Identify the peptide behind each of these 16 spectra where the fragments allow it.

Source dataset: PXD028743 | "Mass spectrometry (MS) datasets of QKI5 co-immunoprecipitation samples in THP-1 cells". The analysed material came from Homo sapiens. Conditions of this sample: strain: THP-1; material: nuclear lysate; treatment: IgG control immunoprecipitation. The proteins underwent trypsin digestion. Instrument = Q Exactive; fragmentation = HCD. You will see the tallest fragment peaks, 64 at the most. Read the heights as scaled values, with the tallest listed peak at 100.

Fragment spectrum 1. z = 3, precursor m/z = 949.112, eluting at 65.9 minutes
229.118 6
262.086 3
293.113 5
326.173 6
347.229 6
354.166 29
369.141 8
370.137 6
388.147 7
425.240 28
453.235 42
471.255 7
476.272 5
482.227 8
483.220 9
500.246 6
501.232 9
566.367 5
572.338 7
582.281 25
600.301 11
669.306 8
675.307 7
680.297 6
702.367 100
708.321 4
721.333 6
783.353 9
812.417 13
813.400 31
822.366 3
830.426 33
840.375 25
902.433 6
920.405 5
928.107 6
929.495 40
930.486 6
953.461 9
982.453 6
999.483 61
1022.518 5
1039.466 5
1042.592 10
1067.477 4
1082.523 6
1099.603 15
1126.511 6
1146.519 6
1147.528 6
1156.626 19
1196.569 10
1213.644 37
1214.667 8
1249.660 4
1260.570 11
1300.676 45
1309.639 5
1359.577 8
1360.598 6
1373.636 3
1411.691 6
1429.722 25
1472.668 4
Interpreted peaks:
- y8 2+, 500.246
- y5, 675.307
- b11 2+, 680.297
- y7, 902.433
- b8, 920.405
- y8-NH3, 982.453
- y8, 999.483
- b9, 1067.477
- y9-CH4SO, 1082.523
- y9, 1146.519
- y9 isotope, 1147.528
- y10-CH4SO, 1196.569
- y10, 1260.570
- b11, 1359.577
- y11, 1373.636
- b12, 1472.668
Sequence: FN[Deamidated]KDQQSAFYEILNM[Oxidation]PNLNEEQR, 45%; FNKDQQ[Deamidated]SAFYEILNM[Oxidation]PNLNEEQR, 20%; FNKDQ[Deamidated]QSAFYEILNM[Oxidation]PNLNEEQR, 20%

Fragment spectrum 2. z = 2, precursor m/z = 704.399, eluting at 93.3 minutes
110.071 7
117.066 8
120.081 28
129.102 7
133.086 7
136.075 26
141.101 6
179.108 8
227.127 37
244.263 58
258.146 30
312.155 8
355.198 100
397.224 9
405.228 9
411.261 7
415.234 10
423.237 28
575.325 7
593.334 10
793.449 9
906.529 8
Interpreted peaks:
- imm F, 120.081
- y3, 258.146
- b3, 312.155
- y4, 355.198
- internal PTVL, 411.261
- b8, 793.449
- b9, 906.529
Sequence: DPVAPTVLIFPPAA, 90%

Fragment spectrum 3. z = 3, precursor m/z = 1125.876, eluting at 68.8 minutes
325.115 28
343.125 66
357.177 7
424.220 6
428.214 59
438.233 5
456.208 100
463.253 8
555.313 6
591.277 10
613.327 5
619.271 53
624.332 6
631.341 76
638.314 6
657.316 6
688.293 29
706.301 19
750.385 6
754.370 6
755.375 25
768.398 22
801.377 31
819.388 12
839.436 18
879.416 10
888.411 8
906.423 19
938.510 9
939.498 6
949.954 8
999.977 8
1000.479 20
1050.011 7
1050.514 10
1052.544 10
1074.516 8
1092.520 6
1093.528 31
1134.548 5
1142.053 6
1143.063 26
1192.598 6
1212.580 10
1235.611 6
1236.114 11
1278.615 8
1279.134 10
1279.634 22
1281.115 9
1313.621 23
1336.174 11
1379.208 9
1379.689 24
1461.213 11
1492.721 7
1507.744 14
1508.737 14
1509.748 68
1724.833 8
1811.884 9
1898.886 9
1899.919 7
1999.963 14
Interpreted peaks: -
Sequence: unidentified

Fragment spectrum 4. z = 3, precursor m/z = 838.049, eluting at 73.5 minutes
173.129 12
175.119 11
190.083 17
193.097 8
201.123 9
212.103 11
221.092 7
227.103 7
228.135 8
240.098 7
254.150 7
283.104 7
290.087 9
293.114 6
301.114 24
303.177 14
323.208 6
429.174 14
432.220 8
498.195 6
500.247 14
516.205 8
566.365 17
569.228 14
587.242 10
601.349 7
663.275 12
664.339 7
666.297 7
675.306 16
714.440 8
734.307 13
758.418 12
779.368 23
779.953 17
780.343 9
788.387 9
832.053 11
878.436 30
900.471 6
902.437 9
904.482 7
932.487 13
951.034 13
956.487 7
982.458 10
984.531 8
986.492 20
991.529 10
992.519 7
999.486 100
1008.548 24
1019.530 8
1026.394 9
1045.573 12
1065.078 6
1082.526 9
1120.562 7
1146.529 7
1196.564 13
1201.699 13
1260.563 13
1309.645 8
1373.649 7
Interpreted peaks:
- y1, 175.119
- internal PN, 212.103
- internal LN, 228.135
- b2-H2O, 283.104
- internal YE, 293.114
- b2, 301.114
- y2, 303.177
- b3, 429.174
- y3, 432.220
- b4-H2O, 498.195
- y8 2+, 500.247
- b4, 516.205
- b5-H2O, 569.228
- b5, 587.242
- y5, 675.306
- b6, 734.307
- y6, 788.387
- parent-H2O 3+, 832.053
- y7, 902.437
- y8-NH3, 982.458
- y8, 999.486
- y9-CH4SO, 1082.526
- y9, 1146.529
- y10-CH4SO, 1196.564
- y10, 1260.563
- y11-CH4SO, 1309.645
- y11, 1373.649
Sequence: [Carbamidomethyl]-DQQSAFYEILNM[Oxidation]PNLNEEQR, 70%

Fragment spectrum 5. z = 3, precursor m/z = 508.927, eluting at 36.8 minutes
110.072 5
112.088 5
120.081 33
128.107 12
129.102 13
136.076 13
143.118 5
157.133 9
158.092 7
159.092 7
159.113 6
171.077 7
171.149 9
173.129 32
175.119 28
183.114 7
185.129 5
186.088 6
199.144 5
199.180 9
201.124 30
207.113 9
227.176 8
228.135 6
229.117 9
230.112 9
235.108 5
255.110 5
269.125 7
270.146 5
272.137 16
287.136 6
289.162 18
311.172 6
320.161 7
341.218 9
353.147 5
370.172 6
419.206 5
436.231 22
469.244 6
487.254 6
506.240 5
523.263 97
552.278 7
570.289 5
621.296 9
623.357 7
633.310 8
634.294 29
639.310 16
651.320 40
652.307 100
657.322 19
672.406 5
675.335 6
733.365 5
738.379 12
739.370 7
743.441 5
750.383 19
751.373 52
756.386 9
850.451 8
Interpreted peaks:
- imm R-NH3, 112.088
- imm F, 120.081
- y1-NH3, 158.092
- internal VV-CO, 171.149
- a2, 173.129
- y1, 175.119
- b2-H2O, 183.114
- internal QG, 186.088
- internal VV, 199.144
- b2, 201.124
- internal SF-CO, 207.113
- internal VQ, 228.135
- internal TQ, 230.112
- internal SF, 235.108
- internal TQG-H2O, 269.125
- y2-NH3, 272.137
- internal TQG, 287.136
- y2, 289.162
- b3-H2O, 311.172
- y3-NH3, 419.206
- y3, 436.231
- b5-H2O, 469.244
- b5, 487.254
- y4-NH3, 506.240
- y4, 523.263
- b6-H2O, 570.289
- y5-H2O, 633.310
- y5-NH3, 634.294
- y5, 651.320
- b7-H2O, 657.322
- b7, 675.335
- y6-NH3, 733.365
- y6, 750.383
- b8-H2O, 756.386
Sequence: VTQGTTSVVQSFNR as its M+1 isotope, 65%; VTQGTTSVVQ[Deamidated]SFNR, 25%

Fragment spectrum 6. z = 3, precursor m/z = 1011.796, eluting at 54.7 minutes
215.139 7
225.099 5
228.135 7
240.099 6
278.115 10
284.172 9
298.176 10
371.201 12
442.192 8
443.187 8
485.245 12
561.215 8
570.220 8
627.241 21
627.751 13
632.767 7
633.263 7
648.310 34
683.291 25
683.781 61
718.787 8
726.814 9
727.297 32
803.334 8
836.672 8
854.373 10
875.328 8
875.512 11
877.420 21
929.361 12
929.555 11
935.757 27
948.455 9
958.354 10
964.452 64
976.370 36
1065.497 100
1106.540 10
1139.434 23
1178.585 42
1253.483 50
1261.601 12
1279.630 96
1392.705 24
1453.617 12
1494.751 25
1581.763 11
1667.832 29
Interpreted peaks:
- internal TL, 215.139
- internal SH, 225.099
- internal NL, 228.135
- internal YN, 278.115
- y2, 284.172
- y3, 371.201
- b4, 442.192
- y4, 485.245
- y5, 648.310
- b8, 875.328
- y7, 877.420
- b9-H2O, 958.354
- y8, 964.452
- b9, 976.370
- y9, 1065.497
- b10, 1139.434
- y10, 1178.585
- b11, 1253.483
- y11-H2O, 1261.601
- y11, 1279.630
- y12, 1392.705
- b13, 1453.617
- y15, 1667.832
Sequence: TPQN[Deamidated]SADC[Carbamidomethyl]TYNLSSTLTLTSTQYNSHK, 70%; TPQ[Deamidated]NSADC[Carbamidomethyl]TYNLSSTLTLTSTQYNSHK, 25%

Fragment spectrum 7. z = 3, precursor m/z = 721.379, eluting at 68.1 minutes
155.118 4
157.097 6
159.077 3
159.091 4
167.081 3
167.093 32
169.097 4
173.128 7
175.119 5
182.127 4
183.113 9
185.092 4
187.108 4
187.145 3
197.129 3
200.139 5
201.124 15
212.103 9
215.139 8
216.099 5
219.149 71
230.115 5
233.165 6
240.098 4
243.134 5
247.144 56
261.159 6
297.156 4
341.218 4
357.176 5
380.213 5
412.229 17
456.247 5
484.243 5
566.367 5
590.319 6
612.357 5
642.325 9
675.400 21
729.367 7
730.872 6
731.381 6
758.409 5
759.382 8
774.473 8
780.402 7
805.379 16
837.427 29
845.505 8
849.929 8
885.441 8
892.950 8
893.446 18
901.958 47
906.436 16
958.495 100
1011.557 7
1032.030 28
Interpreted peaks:
- y2-H2O, 200.139
- y2-NH3, 201.124
- internal LE-CO, 215.139
- a2, 219.149
- internal FL-CO, 233.165
- internal LE, 243.134
- b2, 247.144
- internal FL, 261.159
- internal LEN, 357.176
- y3, 412.229
- internal LENV, 456.247
- y5, 642.325
- y12 2+, 730.872
- y13 2+, 780.402
- y6, 805.379
- y14 2+, 837.427
- y15-H2O 2+, 892.950
- y15-NH3 2+, 893.446
- y15 2+, 901.958
- y7, 906.436
- y16 2+, 958.495
- y17 2+, 1032.030
Sequence: VFLENVIRDAVTYTEH[Carbamidomethyl]AK, 70%

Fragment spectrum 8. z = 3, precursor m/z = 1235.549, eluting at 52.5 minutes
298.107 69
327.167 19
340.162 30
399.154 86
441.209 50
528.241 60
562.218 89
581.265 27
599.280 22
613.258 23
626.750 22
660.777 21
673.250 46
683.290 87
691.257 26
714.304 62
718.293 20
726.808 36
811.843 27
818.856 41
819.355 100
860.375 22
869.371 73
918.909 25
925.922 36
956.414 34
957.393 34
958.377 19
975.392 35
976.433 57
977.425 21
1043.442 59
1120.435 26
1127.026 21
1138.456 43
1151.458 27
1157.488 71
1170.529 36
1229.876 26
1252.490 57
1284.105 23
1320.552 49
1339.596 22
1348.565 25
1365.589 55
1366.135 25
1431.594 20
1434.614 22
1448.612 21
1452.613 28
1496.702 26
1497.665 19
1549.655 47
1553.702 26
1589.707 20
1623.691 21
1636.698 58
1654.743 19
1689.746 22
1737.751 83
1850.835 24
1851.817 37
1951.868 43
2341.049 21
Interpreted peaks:
- y2, 298.107
- b3, 327.167
- internal PQN, 340.162
- y3, 399.154
- b4, 441.209
- b5, 528.241
- y4, 562.218
- b6-H2O, 581.265
- b6, 599.280
- internal PQNSAD, 613.258
- y10 2+, 660.777
- y5-H2O, 673.250
- y5, 691.257
- b7, 714.304
- y13 2+, 818.856
- y6, 819.355
- y14-H2O 2+, 860.375
- y14 2+, 869.371
- y15 2+, 925.922
- y7, 956.414
- b9, 975.392
- y16 2+, 976.433
- y8, 1043.442
- b10-H2O, 1120.435
- y19 2+, 1127.026
- b10, 1138.456
- y9, 1157.488
- y20 2+, 1170.529
- parent-NH3 3+, 1229.876
- b11, 1252.490
- y22 2+, 1284.105
- y10, 1320.552
- b12-NH3, 1348.565
- b12, 1365.589
- y11-NH3, 1431.594
- b13-H2O, 1434.614
- y11, 1448.612
- b13, 1452.613
- y12, 1549.655
- y26 2+, 1553.702
- b15-NH3, 1623.691
- y13, 1636.698
- y29 2+, 1689.746
- y14, 1737.751
- y15, 1850.835
- y16, 1951.868
Sequence: TPQNSADC[Carbamidomethyl]TYNLSSTLTLTSTQYNSHKEYTC[Trioxidation]K, 90%

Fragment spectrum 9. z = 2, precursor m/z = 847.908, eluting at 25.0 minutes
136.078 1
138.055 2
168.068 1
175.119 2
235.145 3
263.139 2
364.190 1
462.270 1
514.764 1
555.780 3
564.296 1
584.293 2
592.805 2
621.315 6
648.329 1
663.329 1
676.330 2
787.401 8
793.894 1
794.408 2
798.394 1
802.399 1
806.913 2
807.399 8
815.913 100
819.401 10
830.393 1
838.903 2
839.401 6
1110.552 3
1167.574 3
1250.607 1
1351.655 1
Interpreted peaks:
- imm Y, 136.078
- y1, 175.119
- a2, 235.145
- b2, 263.139
- b3, 364.190
- y4, 462.270
- y9-NH3 2+, 555.780
- y9 2+, 564.296
- y10-NH3 2+, 584.293
- y10 2+, 592.805
- y5, 648.329
- parent-CH4SO 2+, 815.913
- parent-H2O 2+, 838.903
- parent-NH3 2+, 839.401
- y9-NH3, 1110.552
- y10-NH3, 1167.574
Sequence: VYTM[Oxidation]GPPREE[Carbamidomethyl]LSSR, 65%; VYTM[Oxidation]GPPRE[Carbamidomethyl]ELSSR, 10%

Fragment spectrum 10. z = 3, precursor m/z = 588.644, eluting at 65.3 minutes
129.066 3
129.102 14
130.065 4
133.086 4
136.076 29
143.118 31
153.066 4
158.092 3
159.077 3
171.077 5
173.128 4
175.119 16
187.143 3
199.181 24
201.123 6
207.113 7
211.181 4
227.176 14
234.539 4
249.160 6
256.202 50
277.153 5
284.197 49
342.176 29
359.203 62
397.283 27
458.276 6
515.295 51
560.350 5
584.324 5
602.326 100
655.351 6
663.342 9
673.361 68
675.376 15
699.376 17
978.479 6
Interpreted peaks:
- imm Y, 136.076
- a1, 143.118
- y1-NH3, 158.092
- internal AS, 159.077
- internal SL-CO, 173.128
- y1, 175.119
- internal LI-CO, 199.181
- internal SL, 201.123
- internal LI, 227.176
- a2, 256.202
- b2, 284.197
- y3-NH3, 342.176
- y3, 359.203
- b3, 397.283
- y4, 458.276
- y5, 515.295
- b4, 560.350
- y6-H2O, 584.324
- y6, 602.326
- b5, 675.376
Sequence: [Carbamidomethyl]-LLIYDASSLESGVPSR, 75%

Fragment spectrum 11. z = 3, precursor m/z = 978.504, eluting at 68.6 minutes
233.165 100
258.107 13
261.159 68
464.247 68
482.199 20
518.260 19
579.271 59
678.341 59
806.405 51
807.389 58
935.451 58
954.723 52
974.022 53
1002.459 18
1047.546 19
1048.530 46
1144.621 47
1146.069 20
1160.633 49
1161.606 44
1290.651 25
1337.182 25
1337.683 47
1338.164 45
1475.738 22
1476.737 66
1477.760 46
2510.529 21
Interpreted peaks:
- a2, 233.165
- internal EQ, 258.107
- b2, 261.159
- y4, 464.247
- b4, 518.260
- y5, 579.271
- y6, 678.341
- y7, 806.405
- y8, 935.451
- y16 2+, 974.022
- y9, 1048.530
- y10, 1161.606
- y11, 1290.651
- y22 2+, 1337.182
- y22 2+ isotope, 1337.683
- y12, 1476.737
Sequence: FLEQQNQVLQTKWELLQ[Deamidated]QVDTSTR, 50%; FLEQQNQVLQTKWELLQQ[Deamidated]VDTSTR, 45%

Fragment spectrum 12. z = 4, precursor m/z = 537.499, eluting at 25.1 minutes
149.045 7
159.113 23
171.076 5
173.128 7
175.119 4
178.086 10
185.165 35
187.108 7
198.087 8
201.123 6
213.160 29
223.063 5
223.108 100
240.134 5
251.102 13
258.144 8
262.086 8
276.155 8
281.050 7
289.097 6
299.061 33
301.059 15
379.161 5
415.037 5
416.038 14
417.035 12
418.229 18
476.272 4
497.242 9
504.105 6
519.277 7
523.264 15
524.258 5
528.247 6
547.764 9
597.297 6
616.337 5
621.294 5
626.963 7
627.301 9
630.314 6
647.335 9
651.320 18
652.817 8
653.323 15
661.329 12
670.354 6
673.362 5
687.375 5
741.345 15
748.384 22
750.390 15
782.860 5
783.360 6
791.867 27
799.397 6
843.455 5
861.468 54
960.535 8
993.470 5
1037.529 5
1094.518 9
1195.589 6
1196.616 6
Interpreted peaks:
- a2, 223.108
- b2, 251.102
- y2-H2O, 258.144
- y2, 276.155
- b3, 379.161
- y4, 476.272
- y8 2+, 497.242
- internal QVTH[Carbamidomethyl], 523.264
- y13 3+, 528.247
- y9 2+, 547.764
- y10 2+, 597.297
- y11-NH3 2+, 652.817
- y6-NH3, 653.323
- y11 2+, 661.329
- y6, 670.354
- y12 2+, 741.345
- y13-H2O 2+, 782.860
- y13-NH3 2+, 783.360
- y13 2+, 791.867
- y7, 799.397
- y8, 993.470
- y9, 1094.518
Sequence: SYQSVTC[Carbamidomethyl]QVTH[Carbamidomethyl]EGHTVEK, 70%

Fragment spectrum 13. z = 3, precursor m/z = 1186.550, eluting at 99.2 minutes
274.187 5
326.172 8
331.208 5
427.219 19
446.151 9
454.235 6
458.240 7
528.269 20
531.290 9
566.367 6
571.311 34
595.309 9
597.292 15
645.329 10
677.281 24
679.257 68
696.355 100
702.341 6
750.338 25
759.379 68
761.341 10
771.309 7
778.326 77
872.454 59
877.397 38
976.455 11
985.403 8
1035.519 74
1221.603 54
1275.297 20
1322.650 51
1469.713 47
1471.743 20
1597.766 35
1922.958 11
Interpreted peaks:
- y2, 274.187
- internal PEV, 326.172
- b4, 427.219
- internal SQDD, 446.151
- b5, 528.269
- y4, 531.290
- y5, 645.329
- internal PEVTC[Trioxidation]V, 677.281
- b6, 679.257
- internal PEVQFT, 702.341
- a7, 750.338
- y6, 759.379
- b7, 778.326
- y7, 872.454
- b8, 877.397
- b9, 976.455
- y8, 1035.519
- y9, 1221.603
- y10, 1322.650
- y11, 1469.713
- y12, 1597.766
- y15, 1922.958
Sequence: TPEVTC[Trioxidation]VVVDVSQDDPEVQFTWYINNEQVR, 90%

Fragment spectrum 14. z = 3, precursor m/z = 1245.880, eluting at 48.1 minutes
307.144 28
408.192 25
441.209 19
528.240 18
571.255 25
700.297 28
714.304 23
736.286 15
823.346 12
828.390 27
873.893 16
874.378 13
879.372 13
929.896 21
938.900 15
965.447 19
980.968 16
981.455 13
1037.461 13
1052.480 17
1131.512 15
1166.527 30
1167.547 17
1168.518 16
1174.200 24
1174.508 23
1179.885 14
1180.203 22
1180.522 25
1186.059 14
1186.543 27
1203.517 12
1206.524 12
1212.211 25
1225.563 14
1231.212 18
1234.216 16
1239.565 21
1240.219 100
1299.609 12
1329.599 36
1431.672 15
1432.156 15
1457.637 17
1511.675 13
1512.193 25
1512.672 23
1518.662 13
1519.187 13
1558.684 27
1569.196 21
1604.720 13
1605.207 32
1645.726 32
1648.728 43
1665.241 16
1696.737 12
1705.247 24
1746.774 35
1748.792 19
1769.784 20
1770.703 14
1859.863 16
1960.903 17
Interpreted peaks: -
Sequence: not identified

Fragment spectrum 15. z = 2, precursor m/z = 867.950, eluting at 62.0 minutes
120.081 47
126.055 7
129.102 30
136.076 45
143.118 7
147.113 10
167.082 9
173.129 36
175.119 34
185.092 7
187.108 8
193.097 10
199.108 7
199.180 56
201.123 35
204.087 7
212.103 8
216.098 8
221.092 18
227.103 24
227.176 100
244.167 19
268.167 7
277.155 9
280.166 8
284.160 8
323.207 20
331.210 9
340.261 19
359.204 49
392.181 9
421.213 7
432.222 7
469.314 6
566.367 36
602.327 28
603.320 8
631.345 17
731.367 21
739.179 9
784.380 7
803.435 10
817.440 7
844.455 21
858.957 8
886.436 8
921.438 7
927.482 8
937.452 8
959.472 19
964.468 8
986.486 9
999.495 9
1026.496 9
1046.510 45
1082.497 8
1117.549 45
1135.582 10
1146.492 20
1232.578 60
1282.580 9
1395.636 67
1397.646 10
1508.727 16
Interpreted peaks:
- imm Y, 136.076
- internal PS-H2O, 167.082
- y1, 175.119
- internal PS, 185.092
- a2, 199.180
- b2, 227.176
- internal IY, 277.155
- internal VPS, 284.160
- b3, 340.261
- y3, 359.204
- internal IYD, 392.181
- y6, 602.327
- y7, 731.367
- y8, 844.455
- y9, 959.472
- y10, 1046.510
- y11, 1117.549
- y12, 1232.578
- y13, 1395.636
- y14, 1508.727
Sequence: LLIYDASS[Formyl]LESGVPSR, 85%

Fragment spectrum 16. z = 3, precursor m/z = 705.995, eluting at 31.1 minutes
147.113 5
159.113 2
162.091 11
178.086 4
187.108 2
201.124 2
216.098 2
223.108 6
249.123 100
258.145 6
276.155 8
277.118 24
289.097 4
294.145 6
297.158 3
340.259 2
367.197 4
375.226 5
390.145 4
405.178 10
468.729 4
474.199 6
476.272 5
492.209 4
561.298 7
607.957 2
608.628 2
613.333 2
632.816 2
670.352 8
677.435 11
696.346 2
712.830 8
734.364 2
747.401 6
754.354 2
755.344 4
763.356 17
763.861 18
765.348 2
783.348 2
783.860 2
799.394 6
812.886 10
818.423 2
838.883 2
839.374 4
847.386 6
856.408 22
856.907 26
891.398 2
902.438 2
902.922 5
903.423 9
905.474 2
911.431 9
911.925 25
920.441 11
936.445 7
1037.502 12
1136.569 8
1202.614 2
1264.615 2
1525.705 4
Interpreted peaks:
- y1, 147.113
- internal SV-CO, 159.113
- internal SV, 187.108
- internal VT, 201.124
- internal QS, 216.098
- a2, 249.123
- y2-H2O, 258.145
- y2, 276.155
- b2, 277.118
- internal C[Carbamidomethyl]Q, 289.097
- y3, 375.226
- internal TC[Carbamidomethyl]Q, 390.145
- b3, 405.178
- y8 2+, 468.729
- b4-H2O, 474.199
- y4, 476.272
- b4, 492.209
- y5, 613.333
- y11 2+, 632.816
- y6, 670.352
- y12 2+, 712.830
- y13-H2O 2+, 754.354
- y13 2+, 763.356
- y13 2+ isotope, 763.861
- y7, 799.394
- y14 2+, 812.886
- y15 2+, 856.408
- y15 2+ isotope, 856.907
- y16-H2O 2+, 911.431
- y16 2+, 920.441
- y8, 936.445
- y9, 1037.502
- y10, 1136.569
- y13, 1525.705
Sequence: [Delta:H(2)C(2)]-SYQSVTC[Carbamidomethyl]QVTHEGHTVEK, 75%